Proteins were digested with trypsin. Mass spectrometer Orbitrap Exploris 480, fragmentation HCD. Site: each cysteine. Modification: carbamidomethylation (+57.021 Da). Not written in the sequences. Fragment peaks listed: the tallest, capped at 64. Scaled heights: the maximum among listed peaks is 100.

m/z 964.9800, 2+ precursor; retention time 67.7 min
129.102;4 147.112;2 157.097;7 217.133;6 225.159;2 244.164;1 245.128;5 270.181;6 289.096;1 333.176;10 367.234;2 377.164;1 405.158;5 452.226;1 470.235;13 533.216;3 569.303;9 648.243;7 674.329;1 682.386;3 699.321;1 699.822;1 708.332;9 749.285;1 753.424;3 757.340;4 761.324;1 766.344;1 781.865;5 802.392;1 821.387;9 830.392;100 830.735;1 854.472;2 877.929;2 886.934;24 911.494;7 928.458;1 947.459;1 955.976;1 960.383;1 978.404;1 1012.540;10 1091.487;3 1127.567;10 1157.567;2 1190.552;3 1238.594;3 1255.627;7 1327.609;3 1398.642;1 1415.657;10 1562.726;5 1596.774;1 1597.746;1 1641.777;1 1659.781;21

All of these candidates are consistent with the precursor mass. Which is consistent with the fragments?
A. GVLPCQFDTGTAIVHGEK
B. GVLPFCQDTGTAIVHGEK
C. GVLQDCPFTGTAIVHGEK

B, namely GVLPFCQDTGTAIVHGEK. Matched fragment ions of the b and y series: 20 for A, 24 for B and 15 for C.

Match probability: 99%
Labelled peaks:
y15²⁺: 830.39
y16²⁺: 886.93
y15: 1659.78
y4: 470.24
y11: 1127.57
y13: 1415.66
y10: 1012.54
y3: 333.18
y15-H2O²⁺: 821.39
y5: 569.30
y13²⁺: 708.33
y12: 1255.63
y9: 911.49
b2: 157.10
PFCQD internal: 648.24
PF-CO internal: 217.13
b3: 270.18
PFC internal: 405.16
y14: 1562.73
y14²⁺: 781.87
PF internal: 245.13
a2: 129.10
y12-NH3: 1238.59
y6: 682.39
y7: 753.42
PFCQ internal: 533.22
y16-H2O²⁺: 877.93
y8: 854.47
b4: 367.23
y1: 147.11
b15: 1596.77
p-H2O²⁺: 955.98
b6: 674.33
y13-NH3²⁺: 699.82
y13-NH3: 1398.64
y13-H2O²⁺: 699.32
CQ internal: 289.10
b7: 802.39
y4-H2O: 452.23
y15-H2O: 1641.78